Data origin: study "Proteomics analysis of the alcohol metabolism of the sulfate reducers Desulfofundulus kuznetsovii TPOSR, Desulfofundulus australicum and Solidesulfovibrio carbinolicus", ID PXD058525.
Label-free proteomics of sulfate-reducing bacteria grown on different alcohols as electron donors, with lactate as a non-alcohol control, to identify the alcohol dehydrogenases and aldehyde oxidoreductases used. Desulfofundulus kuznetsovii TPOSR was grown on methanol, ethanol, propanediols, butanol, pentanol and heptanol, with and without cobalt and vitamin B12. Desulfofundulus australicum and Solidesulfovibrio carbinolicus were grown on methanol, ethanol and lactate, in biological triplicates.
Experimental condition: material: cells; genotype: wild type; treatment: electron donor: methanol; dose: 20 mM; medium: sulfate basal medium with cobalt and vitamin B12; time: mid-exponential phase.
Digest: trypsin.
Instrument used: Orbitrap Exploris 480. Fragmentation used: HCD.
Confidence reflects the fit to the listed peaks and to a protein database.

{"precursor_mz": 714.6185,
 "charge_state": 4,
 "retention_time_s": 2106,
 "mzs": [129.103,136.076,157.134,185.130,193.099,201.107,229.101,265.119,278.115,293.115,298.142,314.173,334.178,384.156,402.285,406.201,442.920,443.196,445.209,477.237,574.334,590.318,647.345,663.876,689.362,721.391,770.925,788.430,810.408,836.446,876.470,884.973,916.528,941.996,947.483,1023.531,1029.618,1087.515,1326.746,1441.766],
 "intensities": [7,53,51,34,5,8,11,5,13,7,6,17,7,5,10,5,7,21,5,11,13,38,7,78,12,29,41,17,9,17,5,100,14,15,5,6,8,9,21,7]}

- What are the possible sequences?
  ALEYLGYYNPMVDPAEIKVDGDKVR
Confidence: confident

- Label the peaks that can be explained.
  * 884.973 = y16^2
* 663.876 = y12^2
* 136.076 = Y immonium
* 157.134 = a2
* 770.925 = y14^2
* 590.318 = b5
* 185.130 = b2
* 721.391 = y13^2
* 443.196 = int(PMVD)
* 1326.746 = y12
* 314.173 = b3
* 836.446 = y15^2
* 788.430 = y7
* 941.996 = y17^2
* 916.528 = y8
* 278.115 = int(YN)
* 574.334 = y5
* 689.362 = y6
* 477.237 = b4
* 229.101 = int(PM)
* 402.285 = y3
* 810.408 = b7
* 1087.515 = b9
* 201.107 = int(PM-CO)
* 1029.618 = y9
* 334.178 = int(YLG)
* 1441.766 = y13
* 293.115 = int(EY)
* 442.920 = y12^3
* 647.345 = b6
* 1023.531 = y18^2
* 298.142 = int(PAE)
* 406.201 = int(LEY)
* 265.119 = int(EY-CO)
* 384.156 = int(GYY)

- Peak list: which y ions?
  y3, y5, y6, y7, y8, y9, y12, y13, y14, y15, y16, y17 and y18.